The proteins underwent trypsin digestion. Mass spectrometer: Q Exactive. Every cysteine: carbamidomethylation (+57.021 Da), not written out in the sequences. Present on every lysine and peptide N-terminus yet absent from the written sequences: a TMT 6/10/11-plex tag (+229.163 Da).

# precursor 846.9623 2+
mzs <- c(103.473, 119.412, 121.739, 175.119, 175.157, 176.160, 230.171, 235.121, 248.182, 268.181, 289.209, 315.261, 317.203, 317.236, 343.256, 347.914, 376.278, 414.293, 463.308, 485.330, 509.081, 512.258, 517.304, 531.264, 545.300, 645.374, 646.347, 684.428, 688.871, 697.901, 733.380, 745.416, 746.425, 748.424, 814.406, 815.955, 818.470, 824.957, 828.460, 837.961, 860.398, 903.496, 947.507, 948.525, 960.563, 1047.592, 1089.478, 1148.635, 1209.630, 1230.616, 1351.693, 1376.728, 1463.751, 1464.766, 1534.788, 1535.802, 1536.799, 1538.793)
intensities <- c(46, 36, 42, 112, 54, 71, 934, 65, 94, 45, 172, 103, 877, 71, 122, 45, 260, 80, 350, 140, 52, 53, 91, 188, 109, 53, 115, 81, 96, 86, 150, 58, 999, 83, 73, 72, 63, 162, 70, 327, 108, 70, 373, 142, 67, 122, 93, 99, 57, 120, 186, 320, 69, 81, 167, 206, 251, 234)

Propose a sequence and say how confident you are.
1. SPMTSLTPGESK, probability 99%

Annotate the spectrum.
376.28 -> y1 +K, 463.31 -> y2 +S, 746.43 -> y5 +PGE, 960.56 -> y7 +LT, 1047.59 -> y8 +S, 1148.64 -> y9 +T, 1376.73 -> y11 +PM, 688.87 -> y11^2, 317.20 -> b1 +S, 545.30 -> b3 +PM, 646.35 -> b4 +T, 733.38 -> b5 +S, 947.51 -> b7 +LT, 1230.62 -> b10 +PGE, 828.46 -> b6-18, 289.21 -> a1, 517.30 -> a3, 837.96 -> prec-18^2, 230.17 -> cleaved tag

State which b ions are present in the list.
b1, b3, b4, b5, b7 and b10.